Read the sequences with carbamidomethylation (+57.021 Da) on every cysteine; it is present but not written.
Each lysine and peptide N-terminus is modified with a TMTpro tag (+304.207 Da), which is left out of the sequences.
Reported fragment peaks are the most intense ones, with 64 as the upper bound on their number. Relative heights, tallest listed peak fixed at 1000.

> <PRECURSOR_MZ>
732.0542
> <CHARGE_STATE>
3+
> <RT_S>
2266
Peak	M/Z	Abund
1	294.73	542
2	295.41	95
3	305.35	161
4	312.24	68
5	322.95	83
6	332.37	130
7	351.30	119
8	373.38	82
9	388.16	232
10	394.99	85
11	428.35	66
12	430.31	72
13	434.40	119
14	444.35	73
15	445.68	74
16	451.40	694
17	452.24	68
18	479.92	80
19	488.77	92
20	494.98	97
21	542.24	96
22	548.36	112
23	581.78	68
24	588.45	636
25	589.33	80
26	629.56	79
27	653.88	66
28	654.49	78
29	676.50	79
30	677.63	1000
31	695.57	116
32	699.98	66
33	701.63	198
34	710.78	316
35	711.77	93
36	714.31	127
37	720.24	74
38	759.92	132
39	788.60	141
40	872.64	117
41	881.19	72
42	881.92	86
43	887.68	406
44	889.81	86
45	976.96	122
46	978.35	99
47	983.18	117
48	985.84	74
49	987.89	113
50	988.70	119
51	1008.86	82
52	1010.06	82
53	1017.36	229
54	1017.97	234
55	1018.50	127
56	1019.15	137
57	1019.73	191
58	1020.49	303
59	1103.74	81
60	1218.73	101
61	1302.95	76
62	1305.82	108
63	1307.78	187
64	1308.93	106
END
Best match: EGGEPITDDSTSLHK (prob. 0.99)
Molecular formula: C81[13C]14H154N20[15N]4O34 | Calculated mass: 2193.1410 Da | Cleavages seen: 13 of 14 | Observed mass: 2193.141 Da
Fragment assignments:
294.73 y2++
394.99 y4++
434.40 b1
444.35 b6++
445.68 y5++
451.40 y1
452.24 y1 isotope
494.98 b7++
548.36 b3
588.45 y2
589.33 y2 isotope
654.49 y9++
677.63 b4
701.63 y3
710.78 y10++
788.60 y4
881.19 y14++
887.68 b6
889.81 y5
988.70 b7
1103.74 b8
1218.73 b9
1305.82 b10
1307.78 y9
1308.93 y9 isotope

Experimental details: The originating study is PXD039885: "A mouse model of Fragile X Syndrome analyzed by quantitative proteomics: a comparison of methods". The material is from Mus musculus. The digestion used trypsin. Instrument = Orbitrap Eclipse; fragmentation = HCD. MS2 resolution: low (0.5 m/z tolerance).